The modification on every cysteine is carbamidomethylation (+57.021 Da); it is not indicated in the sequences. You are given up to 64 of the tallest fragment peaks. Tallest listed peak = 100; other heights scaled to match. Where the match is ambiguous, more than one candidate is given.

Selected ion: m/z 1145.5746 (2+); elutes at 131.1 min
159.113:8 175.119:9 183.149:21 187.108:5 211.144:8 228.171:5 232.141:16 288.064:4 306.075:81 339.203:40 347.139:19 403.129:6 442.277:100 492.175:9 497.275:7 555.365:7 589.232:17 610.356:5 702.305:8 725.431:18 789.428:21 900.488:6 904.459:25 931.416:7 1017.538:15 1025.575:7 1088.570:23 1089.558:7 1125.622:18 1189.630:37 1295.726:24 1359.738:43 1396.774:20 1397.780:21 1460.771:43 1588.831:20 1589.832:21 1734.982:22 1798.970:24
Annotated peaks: no ion series assigned
Peptide call: not identified
Measured neutral mass: 2289.135 Da

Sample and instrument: For digestion, trypsin was used. These spectra were measured on Q Exactive.